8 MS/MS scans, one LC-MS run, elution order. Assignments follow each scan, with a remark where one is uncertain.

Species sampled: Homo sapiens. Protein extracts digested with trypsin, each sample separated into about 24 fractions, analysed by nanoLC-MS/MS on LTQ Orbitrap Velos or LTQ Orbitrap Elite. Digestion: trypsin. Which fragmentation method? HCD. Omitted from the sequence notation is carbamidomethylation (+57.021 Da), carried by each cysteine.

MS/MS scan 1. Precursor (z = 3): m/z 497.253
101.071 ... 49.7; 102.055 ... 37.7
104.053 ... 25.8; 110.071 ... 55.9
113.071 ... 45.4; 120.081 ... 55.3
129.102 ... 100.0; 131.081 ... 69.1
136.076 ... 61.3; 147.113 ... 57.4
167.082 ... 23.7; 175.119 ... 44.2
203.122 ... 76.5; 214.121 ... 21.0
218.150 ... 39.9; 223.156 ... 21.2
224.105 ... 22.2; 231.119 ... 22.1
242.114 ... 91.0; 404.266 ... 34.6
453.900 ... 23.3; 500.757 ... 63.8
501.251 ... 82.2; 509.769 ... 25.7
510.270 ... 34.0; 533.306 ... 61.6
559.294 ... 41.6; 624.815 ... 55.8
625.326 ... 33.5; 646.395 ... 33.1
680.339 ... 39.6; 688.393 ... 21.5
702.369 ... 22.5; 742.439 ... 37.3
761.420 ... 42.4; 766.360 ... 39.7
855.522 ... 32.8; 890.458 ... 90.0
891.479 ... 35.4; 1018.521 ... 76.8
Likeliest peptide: (ac)-AQMVQEDLEKTR (confidence 0.90)
PTMs: acetylation on the N-terminus | Explained intensity: 56% | Protein match: Moesin (MSN, P26038) | Precursor neutral mass: 1488.737 Da
Peak labels:
101.071 ... 49.7 imm(Q); 102.055 ... 37.7 imm(E)
104.053 ... 25.8 imm(M); 110.071 ... 55.9 ?
113.071 ... 45.4 ?; 120.081 ... 55.3 ?
129.102 ... 100.0 ?; 131.081 ... 69.1 ?
136.076 ... 61.3 ?; 147.113 ... 57.4 ?
167.082 ... 23.7 ?; 175.119 ... 44.2 y1
203.122 ... 76.5 internal MV-CO; 214.121 ... 21.0 a2
218.150 ... 39.9 ?; 223.156 ... 21.2 ?
224.105 ... 22.2 b2-H2O; 231.119 ... 22.1 internal MV
242.114 ... 91.0 b2; 404.266 ... 34.6 y3
453.900 ... 23.3 ?; 500.757 ... 63.8 y8-H2O++
501.251 ... 82.2 y8-NH3++; 509.769 ... 25.7 y8++
510.270 ... 34.0 ?; 533.306 ... 61.6 y4
559.294 ... 41.6 y9++; 624.815 ... 55.8 y10++
625.326 ... 33.5 ?; 646.395 ... 33.1 y5
680.339 ... 39.6 y11-NH3++; 688.393 ... 21.5 ?
702.369 ... 22.5 ?; 742.439 ... 37.3 ?
761.420 ... 42.4 y6; 766.360 ... 39.7 ?
855.522 ... 32.8 ?; 890.458 ... 90.0 y7
891.479 ... 35.4 ?; 1018.521 ... 76.8 y8

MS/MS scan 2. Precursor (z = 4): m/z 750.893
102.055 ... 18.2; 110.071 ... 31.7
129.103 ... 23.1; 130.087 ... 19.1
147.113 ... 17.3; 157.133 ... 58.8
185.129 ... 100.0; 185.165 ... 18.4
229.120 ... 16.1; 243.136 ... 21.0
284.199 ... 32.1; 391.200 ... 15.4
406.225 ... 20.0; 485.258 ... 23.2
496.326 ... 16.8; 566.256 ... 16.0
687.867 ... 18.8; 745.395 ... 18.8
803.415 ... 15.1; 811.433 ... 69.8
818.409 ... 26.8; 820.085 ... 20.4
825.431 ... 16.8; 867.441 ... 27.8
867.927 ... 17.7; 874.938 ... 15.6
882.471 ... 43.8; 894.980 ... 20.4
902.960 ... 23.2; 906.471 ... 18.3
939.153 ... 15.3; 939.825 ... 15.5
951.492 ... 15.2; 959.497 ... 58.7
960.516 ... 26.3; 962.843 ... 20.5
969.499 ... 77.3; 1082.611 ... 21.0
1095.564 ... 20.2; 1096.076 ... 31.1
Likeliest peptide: LAVIEFHLGVNHIDTEELSAGEEHLVK via the M+1 peak (confidence 0.90)
PTMs: none | Explained intensity: 70% | Protein match: KIF-binding protein (KIFBP, Q96EK5) | Precursor neutral mass: 2999.543 Da (M+1 peak)
Peak labels:
102.055 ... 18.2 imm(E); 110.071 ... 31.7 imm(H)
129.103 ... 23.1 y1-H2O; 130.087 ... 19.1 y1-NH3
147.113 ... 17.3 y1; 157.133 ... 58.8 a2
185.129 ... 100.0 b2; 185.165 ... 18.4 ?
229.120 ... 16.1 internal ID; 243.136 ... 21.0 internal IE
284.199 ... 32.1 b3; 391.200 ... 15.4 ?
406.225 ... 20.0 y7++; 485.258 ... 23.2 y9++
496.326 ... 16.8 y4; 566.256 ... 16.0 ?
687.867 ... 18.8 ?; 745.395 ... 18.8 ?
803.415 ... 15.1 ?; 811.433 ... 69.8 y7
818.409 ... 26.8 ?; 820.085 ... 20.4 ?
825.431 ... 16.8 y22+++; 867.441 ... 27.8 ?
867.927 ... 17.7 ?; 874.938 ... 15.6 ?
882.471 ... 43.8 y8; 894.980 ... 20.4 b16++
902.960 ... 23.2 ?; 906.471 ... 18.3 ?
939.153 ... 15.3 y25+++; 939.825 ... 15.5 ?
951.492 ... 15.2 y9-H2O; 959.497 ... 58.7 b17++
960.516 ... 26.3 ?; 962.843 ... 20.5 y26+++
969.499 ... 77.3 y9; 1082.611 ... 21.0 y10
1095.564 ... 20.2 y20++; 1096.076 ... 31.1 ?

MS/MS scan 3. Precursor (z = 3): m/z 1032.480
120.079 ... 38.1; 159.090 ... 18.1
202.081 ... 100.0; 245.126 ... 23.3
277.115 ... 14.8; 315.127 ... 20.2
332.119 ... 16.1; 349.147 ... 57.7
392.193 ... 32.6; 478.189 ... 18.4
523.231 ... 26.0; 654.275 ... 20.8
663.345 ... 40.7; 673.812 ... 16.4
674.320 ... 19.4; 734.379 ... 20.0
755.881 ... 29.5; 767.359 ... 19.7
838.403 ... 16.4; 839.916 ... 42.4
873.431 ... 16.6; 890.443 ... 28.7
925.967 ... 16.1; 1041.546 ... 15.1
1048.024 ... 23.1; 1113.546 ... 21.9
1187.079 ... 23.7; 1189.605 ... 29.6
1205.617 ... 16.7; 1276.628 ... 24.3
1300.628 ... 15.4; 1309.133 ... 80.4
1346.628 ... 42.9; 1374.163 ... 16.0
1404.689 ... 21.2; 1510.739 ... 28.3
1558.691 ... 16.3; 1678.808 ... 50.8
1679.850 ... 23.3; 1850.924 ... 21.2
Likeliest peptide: SNFEPFFMMIATPAPHSPWTAAPQYQK via the M+1 peak (confidence 0.90)
PTMs: none | Explained intensity: 75% | Protein match: N-acetylglucosamine-6-sulfatase (GNS, P15586) | Precursor neutral mass: 3094.418 Da (M+1 peak)
Peak labels:
120.079 ... 38.1 imm(F); 159.090 ... 18.1 imm(W)
202.081 ... 100.0 b2; 245.126 ... 23.3 internal PF
277.115 ... 14.8 ?; 315.127 ... 20.2 ?
332.119 ... 16.1 b3-NH3; 349.147 ... 57.7 b3
392.193 ... 32.6 internal PFF; 478.189 ... 18.4 b4
523.231 ... 26.0 ?; 654.275 ... 20.8 internal PFFMM
663.345 ... 40.7 y5; 673.812 ... 16.4 ?
674.320 ... 19.4 ?; 734.379 ... 20.0 y6
755.881 ... 29.5 y13++; 767.359 ... 19.7 internal PFFMMI
838.403 ... 16.4 ?; 839.916 ... 42.4 y15++
873.431 ... 16.6 ?; 890.443 ... 28.7 y16++
925.967 ... 16.1 y17++; 1041.546 ... 15.1 ?
1048.024 ... 23.1 y19++; 1113.546 ... 21.9 y20++
1187.079 ... 23.7 y21++; 1189.605 ... 29.6 y10
1205.617 ... 16.7 ?; 1276.628 ... 24.3 y11
1300.628 ... 15.4 y23-NH3++; 1309.133 ... 80.4 y23++
1346.628 ... 42.9 ?; 1374.163 ... 16.0 ?
1404.689 ... 21.2 ?; 1510.739 ... 28.3 y13
1558.691 ... 16.3 ?; 1678.808 ... 50.8 y15
1679.850 ... 23.3 ?; 1850.924 ... 21.2 y17

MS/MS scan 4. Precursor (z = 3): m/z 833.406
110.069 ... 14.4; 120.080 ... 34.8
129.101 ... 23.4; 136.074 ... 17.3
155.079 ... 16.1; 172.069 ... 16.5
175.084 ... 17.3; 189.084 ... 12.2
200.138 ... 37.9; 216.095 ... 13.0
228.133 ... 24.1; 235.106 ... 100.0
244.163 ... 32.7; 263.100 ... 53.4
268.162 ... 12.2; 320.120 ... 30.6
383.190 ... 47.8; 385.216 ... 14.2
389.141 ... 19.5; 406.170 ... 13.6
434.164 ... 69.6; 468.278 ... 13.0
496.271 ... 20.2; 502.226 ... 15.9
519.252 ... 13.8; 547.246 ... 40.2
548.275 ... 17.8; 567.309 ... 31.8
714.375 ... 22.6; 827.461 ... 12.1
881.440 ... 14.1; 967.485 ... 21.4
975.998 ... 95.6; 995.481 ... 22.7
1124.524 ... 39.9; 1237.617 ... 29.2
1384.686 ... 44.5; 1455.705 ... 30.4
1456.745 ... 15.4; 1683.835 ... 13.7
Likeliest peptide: DFGNIPGIDLAFIENGYIYHTK via the M+1 peak (confidence 0.90)
PTMs: none | Explained intensity: 85% | Protein match: Endoplasmic reticulum metallopeptidase 1 (ERMP1, Q7Z2K6) | Precursor neutral mass: 2497.196 Da (M+1 peak)
Peak labels:
110.069 ... 14.4 imm(H); 120.080 ... 34.8 imm(F)
129.101 ... 23.4 y1-H2O; 136.074 ... 17.3 imm(Y)
155.079 ... 16.1 internal PG; 172.069 ... 16.5 internal GN
175.084 ... 17.3 ?; 189.084 ... 12.2 ?
200.138 ... 37.9 internal NI-CO; 216.095 ... 13.0 ?
228.133 ... 24.1 internal NI; 235.106 ... 100.0 a2
244.163 ... 32.7 ?; 263.100 ... 53.4 b2
268.162 ... 12.2 internal IPG; 320.120 ... 30.6 b3
383.190 ... 47.8 internal PGID; 385.216 ... 14.2 y3
389.141 ... 19.5 ?; 406.170 ... 13.6 a4
434.164 ... 69.6 b4; 468.278 ... 13.0 ?
496.271 ... 20.2 internal PGIDL; 502.226 ... 15.9 ?
519.252 ... 13.8 a5; 547.246 ... 40.2 b5
548.275 ... 17.8 y4; 567.309 ... 31.8 internal PGIDLA
714.375 ... 22.6 ?; 827.461 ... 12.1 ?
881.440 ... 14.1 y7; 967.485 ... 21.4 y17-NH3++
975.998 ... 95.6 y17++; 995.481 ... 22.7 y8
1124.524 ... 39.9 y9; 1237.617 ... 29.2 y10
1384.686 ... 44.5 y11; 1455.705 ... 30.4 y12
1456.745 ... 15.4 ?; 1683.835 ... 13.7 y14

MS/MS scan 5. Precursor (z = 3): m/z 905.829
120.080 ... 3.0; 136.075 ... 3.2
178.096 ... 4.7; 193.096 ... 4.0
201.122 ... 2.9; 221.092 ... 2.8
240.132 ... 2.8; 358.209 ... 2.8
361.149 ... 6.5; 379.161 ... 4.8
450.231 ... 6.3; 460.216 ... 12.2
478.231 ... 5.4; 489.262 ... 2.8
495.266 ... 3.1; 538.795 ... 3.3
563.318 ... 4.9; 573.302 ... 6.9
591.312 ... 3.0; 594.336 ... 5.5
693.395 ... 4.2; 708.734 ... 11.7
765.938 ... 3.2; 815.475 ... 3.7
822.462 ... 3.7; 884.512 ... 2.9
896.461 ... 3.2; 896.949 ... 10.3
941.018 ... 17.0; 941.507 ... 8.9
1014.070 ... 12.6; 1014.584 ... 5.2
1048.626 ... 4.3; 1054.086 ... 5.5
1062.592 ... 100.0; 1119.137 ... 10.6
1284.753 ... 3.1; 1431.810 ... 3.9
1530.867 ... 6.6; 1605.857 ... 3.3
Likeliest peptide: GYGTVIPPQASLVFHVLLIDVHNPK via the M+1 peak (confidence 0.90)
PTMs: none | Explained intensity: 74% | Protein match: Peptidyl-prolyl cis-trans isomerase FKBP10 (FKBP10, Q96AY3) | Precursor neutral mass: 2714.465 Da (M+1 peak)
Peak labels:
120.080 ... 3.0 imm(F); 136.075 ... 3.2 imm(Y)
178.096 ... 4.7 ?; 193.096 ... 4.0 a2
201.122 ... 2.9 internal TV; 221.092 ... 2.8 b2
240.132 ... 2.8 ?; 358.209 ... 2.8 y3
361.149 ... 6.5 b4-H2O; 379.161 ... 4.8 b4
450.231 ... 6.3 a5; 460.216 ... 12.2 b5-H2O
478.231 ... 5.4 b5; 489.262 ... 2.8 ?
495.266 ... 3.1 y4; 538.795 ... 3.3 ?
563.318 ... 4.9 a6; 573.302 ... 6.9 b6-H2O
591.312 ... 3.0 b6; 594.336 ... 5.5 y5
693.395 ... 4.2 ?; 708.734 ... 11.7 ?
765.938 ... 3.2 y13++; 815.475 ... 3.7 ?
822.462 ... 3.7 y7; 884.512 ... 2.9 ?
896.461 ... 3.2 b9-NH3; 896.949 ... 10.3 ?
941.018 ... 17.0 ?; 941.507 ... 8.9 ?
1014.070 ... 12.6 y18++; 1014.584 ... 5.2 ?
1048.626 ... 4.3 y9; 1054.086 ... 5.5 y19-NH3++
1062.592 ... 100.0 y19++; 1119.137 ... 10.6 y20++
1284.753 ... 3.1 y11; 1431.810 ... 3.9 y12
1530.867 ... 6.6 y13; 1605.857 ... 3.3 ?

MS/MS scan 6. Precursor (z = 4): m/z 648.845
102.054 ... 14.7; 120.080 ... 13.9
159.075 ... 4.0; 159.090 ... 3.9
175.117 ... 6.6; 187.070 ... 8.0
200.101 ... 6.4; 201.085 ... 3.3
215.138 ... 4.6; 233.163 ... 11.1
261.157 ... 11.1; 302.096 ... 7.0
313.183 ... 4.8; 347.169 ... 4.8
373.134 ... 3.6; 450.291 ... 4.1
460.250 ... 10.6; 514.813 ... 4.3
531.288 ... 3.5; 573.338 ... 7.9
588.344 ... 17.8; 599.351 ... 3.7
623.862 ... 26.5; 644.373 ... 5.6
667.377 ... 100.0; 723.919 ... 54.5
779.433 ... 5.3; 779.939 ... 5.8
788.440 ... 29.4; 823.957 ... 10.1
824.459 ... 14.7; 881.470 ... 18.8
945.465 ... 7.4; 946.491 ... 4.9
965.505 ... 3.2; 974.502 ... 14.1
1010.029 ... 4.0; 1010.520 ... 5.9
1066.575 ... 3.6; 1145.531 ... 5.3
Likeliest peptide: LFAQLAGEDAEISAFELQTILRR via the M+1 peak (confidence 0.90)
PTMs: none | Explained intensity: 95% | Protein match: Calpain-2 catalytic subunit (CAPN2, P17655) | Precursor neutral mass: 2591.351 Da (M+1 peak)
Peak labels:
102.054 ... 14.7 imm(E); 120.080 ... 13.9 imm(F)
159.075 ... 4.0 internal SA; 159.090 ... 3.9 ?
175.117 ... 6.6 y1; 187.070 ... 8.0 internal GE
200.101 ... 6.4 internal AQ; 201.085 ... 3.3 internal AE
215.138 ... 4.6 internal TI; 233.163 ... 11.1 a2
261.157 ... 11.1 b2; 302.096 ... 7.0 internal GED
313.183 ... 4.8 internal AQL; 347.169 ... 4.8 internal FAQ
373.134 ... 3.6 internal AGED; 450.291 ... 4.1 y7++
460.250 ... 10.6 b4; 514.813 ... 4.3 y8++
531.288 ... 3.5 ?; 573.338 ... 7.9 b5
588.344 ... 17.8 y9++; 599.351 ... 3.7 ?
623.862 ... 26.5 y10++; 644.373 ... 5.6 b6
667.377 ... 100.0 y11++; 723.919 ... 54.5 y12++
779.433 ... 5.3 y13-H2O++; 779.939 ... 5.8 y13-NH3++
788.440 ... 29.4 y13++; 823.957 ... 10.1 y14++
824.459 ... 14.7 y14++ isotope; 881.470 ... 18.8 y15++
945.465 ... 7.4 b9; 946.491 ... 4.9 ?
965.505 ... 3.2 y17-H2O++; 974.502 ... 14.1 y17++
1010.029 ... 4.0 y18++; 1010.520 ... 5.9 ?
1066.575 ... 3.6 y19++; 1145.531 ... 5.3 b11

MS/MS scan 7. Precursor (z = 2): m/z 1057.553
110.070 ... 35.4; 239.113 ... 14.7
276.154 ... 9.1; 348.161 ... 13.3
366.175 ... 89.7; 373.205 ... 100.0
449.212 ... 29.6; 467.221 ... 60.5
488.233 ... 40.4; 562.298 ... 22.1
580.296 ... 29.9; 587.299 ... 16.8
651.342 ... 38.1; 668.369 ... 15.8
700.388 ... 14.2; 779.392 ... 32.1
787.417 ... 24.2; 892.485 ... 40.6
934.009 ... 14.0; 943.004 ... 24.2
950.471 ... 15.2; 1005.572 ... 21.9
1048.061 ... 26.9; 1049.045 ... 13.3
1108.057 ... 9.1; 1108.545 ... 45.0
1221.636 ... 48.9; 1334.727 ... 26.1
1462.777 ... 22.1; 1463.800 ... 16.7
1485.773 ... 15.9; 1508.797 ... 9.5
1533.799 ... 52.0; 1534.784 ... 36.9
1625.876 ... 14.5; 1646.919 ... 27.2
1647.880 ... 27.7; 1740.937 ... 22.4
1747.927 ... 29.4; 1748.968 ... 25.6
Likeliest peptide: DIHTLAQLISAYSLVDPEK via the M+1 peak (confidence 0.90)
PTMs: none | Explained intensity: 84% | Protein match: Signal recognition particle subunit SRP72 (SRP72, O76094) | Precursor neutral mass: 2113.091 Da (M+1 peak)
Peak labels:
110.070 ... 35.4 imm(H); 239.113 ... 14.7 internal HT
276.154 ... 9.1 y2; 348.161 ... 13.3 b3-H2O
366.175 ... 89.7 b3; 373.205 ... 100.0 y3
449.212 ... 29.6 b4-H2O; 467.221 ... 60.5 b4
488.233 ... 40.4 y4; 562.298 ... 22.1 b5-H2O
580.296 ... 29.9 ?; 587.299 ... 16.8 y5
651.342 ... 38.1 b6; 668.369 ... 15.8 ?
700.388 ... 14.2 y6; 779.392 ... 32.1 b7
787.417 ... 24.2 y7; 892.485 ... 40.6 b8
934.009 ... 14.0 y17-H2O++; 943.004 ... 24.2 y17++
950.471 ... 15.2 y8; 1005.572 ... 21.9 b9
1048.061 ... 26.9 precursor-H2O++; 1049.045 ... 13.3 ?
1108.057 ... 9.1 ?; 1108.545 ... 45.0 y10
1221.636 ... 48.9 y11; 1334.727 ... 26.1 y12
1462.777 ... 22.1 y13; 1463.800 ... 16.7 ?
1485.773 ... 15.9 ?; 1508.797 ... 9.5 b14-H2O
1533.799 ... 52.0 y14; 1534.784 ... 36.9 ?
1625.876 ... 14.5 b15; 1646.919 ... 27.2 y15
1647.880 ... 27.7 ?; 1740.937 ... 22.4 b16
1747.927 ... 29.4 y16; 1748.968 ... 25.6 ?

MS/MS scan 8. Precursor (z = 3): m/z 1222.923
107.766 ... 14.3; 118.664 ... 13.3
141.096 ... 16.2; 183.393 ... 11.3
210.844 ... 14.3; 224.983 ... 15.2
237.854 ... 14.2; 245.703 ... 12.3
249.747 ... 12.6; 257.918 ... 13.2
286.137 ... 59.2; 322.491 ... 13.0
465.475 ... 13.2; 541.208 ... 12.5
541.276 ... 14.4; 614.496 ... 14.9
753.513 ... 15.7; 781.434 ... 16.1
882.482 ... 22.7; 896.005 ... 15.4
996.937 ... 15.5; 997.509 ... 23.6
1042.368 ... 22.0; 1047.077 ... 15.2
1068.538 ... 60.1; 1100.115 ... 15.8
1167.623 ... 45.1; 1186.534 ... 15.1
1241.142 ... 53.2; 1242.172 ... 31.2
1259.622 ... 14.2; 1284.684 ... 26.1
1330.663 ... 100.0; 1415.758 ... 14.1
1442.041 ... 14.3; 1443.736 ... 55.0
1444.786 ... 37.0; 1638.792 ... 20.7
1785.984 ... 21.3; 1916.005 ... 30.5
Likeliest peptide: DGIFSESTFN(deam)SPQGVAIMNNIIYVADTENHLIR (confidence 0.65); or DGIFSESTFNSPQGVAIMNNIIYVADTENHLIR via the M+1 peak (confidence 0.20)
Protein match: NHL repeat-containing protein 2 (NHLRC2, Q8NBF2) | Precursor neutral mass: 3665.747 Da
Peak labels under the best match:
107.766 ... 14.3 ?; 118.664 ... 13.3 ?
141.096 ... 16.2 ?; 183.393 ... 11.3 ?
210.844 ... 14.3 ?; 224.983 ... 15.2 ?
237.854 ... 14.2 ?; 245.703 ... 12.3 ?
249.747 ... 12.6 ?; 257.918 ... 13.2 ?
286.137 ... 59.2 b3; 322.491 ... 13.0 ?
465.475 ... 13.2 ?; 541.208 ... 12.5 ?
541.276 ... 14.4 ?; 614.496 ... 14.9 ?
753.513 ... 15.7 ?; 781.434 ... 16.1 y6
882.482 ... 22.7 y7; 896.005 ... 15.4 ?
996.937 ... 15.5 ?; 997.509 ... 23.6 y8
1042.368 ... 22.0 ?; 1047.077 ... 15.2 ?
1068.538 ... 60.1 y9; 1100.115 ... 15.8 ?
1167.623 ... 45.1 y10; 1186.534 ... 15.1 ?
1241.142 ... 53.2 y22++; 1242.172 ... 31.2 ?
1259.622 ... 14.2 ?; 1284.684 ... 26.1 y23++
1330.663 ... 100.0 y11; 1415.758 ... 14.1 ?
1442.041 ... 14.3 ?; 1443.736 ... 55.0 y12
1444.786 ... 37.0 ?; 1638.792 ... 20.7 ?
1785.984 ... 21.3 ?; 1916.005 ... 30.5 y16